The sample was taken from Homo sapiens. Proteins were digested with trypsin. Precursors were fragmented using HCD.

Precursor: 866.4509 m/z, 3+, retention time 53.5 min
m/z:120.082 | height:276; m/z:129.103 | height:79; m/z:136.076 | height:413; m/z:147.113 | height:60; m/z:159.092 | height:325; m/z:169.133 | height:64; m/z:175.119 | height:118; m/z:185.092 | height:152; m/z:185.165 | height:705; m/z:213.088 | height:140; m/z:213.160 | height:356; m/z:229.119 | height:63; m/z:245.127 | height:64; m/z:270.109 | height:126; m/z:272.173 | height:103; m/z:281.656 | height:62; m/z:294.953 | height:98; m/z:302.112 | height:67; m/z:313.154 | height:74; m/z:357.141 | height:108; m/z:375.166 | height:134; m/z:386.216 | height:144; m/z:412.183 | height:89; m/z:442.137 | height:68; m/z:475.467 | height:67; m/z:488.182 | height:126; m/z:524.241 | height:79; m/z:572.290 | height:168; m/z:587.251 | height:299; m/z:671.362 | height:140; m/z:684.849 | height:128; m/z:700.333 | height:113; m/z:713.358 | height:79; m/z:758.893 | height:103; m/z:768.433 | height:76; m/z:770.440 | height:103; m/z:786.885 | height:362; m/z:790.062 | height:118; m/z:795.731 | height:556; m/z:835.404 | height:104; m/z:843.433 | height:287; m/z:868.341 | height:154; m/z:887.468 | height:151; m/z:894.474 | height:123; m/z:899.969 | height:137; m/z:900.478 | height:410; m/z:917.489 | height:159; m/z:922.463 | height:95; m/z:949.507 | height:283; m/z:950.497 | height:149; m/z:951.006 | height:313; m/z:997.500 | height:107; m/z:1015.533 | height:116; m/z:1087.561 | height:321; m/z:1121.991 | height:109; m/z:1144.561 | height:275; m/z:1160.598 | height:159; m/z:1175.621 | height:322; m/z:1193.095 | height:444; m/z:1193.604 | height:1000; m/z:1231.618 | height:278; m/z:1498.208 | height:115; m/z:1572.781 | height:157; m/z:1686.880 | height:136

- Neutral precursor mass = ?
  The m/z less the proton mass (1.00728), all multiplied by 3, is 2596.331 Da.

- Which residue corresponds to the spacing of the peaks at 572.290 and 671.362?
  For a gap of 99.072, the match is valine (V), with residue mass 99.068.

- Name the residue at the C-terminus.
  Arginine, written R.

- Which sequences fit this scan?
    IVPDGSMVILGFHANEFVVWNPR (0.99)

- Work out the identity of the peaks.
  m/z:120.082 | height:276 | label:immonium F; m/z:129.103 | height:79 | label:?; m/z:136.076 | height:413 | label:?; m/z:147.113 | height:60 | label:?; m/z:159.092 | height:325 | label:immonium W; m/z:169.133 | height:64 | label:?; m/z:175.119 | height:118 | label:y1; m/z:185.092 | height:152 | label:internal PD-CO; m/z:185.165 | height:705 | label:a2; m/z:213.088 | height:140 | label:internal PD; m/z:213.160 | height:356 | label:b2; m/z:229.119 | height:63 | label:?; m/z:245.127 | height:64 | label:?; m/z:270.109 | height:126 | label:internal PDG; m/z:272.173 | height:103 | label:y2; m/z:281.656 | height:62 | label:?; m/z:294.953 | height:98 | label:?; m/z:302.112 | height:67 | label:?; m/z:313.154 | height:74 | label:?; m/z:357.141 | height:108 | label:internal PDGS; m/z:375.166 | height:134 | label:?; m/z:386.216 | height:144 | label:y3; m/z:412.183 | height:89 | label:?; m/z:442.137 | height:68 | label:?; m/z:475.467 | height:67 | label:?; m/z:488.182 | height:126 | label:internal PDGSM; m/z:524.241 | height:79 | label:?; m/z:572.290 | height:168 | label:y4; m/z:587.251 | height:299 | label:internal PDGSMV; m/z:671.362 | height:140 | label:y5; m/z:684.849 | height:128 | label:y11++; m/z:700.333 | height:113 | label:b7; m/z:713.358 | height:79 | label:?; m/z:758.893 | height:103 | label:?; m/z:768.433 | height:76 | label:?; m/z:770.440 | height:103 | label:y6; m/z:786.885 | height:362 | label:y13++; m/z:790.062 | height:118 | label:?; m/z:795.731 | height:556 | label:y21+++; m/z:835.404 | height:104 | label:?; m/z:843.433 | height:287 | label:y14++; m/z:868.341 | height:154 | label:?; m/z:887.468 | height:151 | label:?; m/z:894.474 | height:123 | label:b9-H2O; m/z:899.969 | height:137 | label:y15++; m/z:900.478 | height:410 | label:y7-NH3; m/z:917.489 | height:159 | label:y7; m/z:922.463 | height:95 | label:?; m/z:949.507 | height:283 | label:y16++; m/z:950.497 | height:149 | label:?; m/z:951.006 | height:313 | label:?; m/z:997.500 | height:107 | label:?; m/z:1015.533 | height:116 | label:?; m/z:1087.561 | height:321 | label:?; m/z:1121.991 | height:109 | label:?; m/z:1144.561 | height:275 | label:y20++; m/z:1160.598 | height:159 | label:y9; m/z:1175.621 | height:322 | label:?; m/z:1193.095 | height:444 | label:y21++; m/z:1193.604 | height:1000 | label:y21++ isotope; m/z:1231.618 | height:278 | label:y10; m/z:1498.208 | height:115 | label:?; m/z:1572.781 | height:157 | label:y13; m/z:1686.880 | height:136 | label:?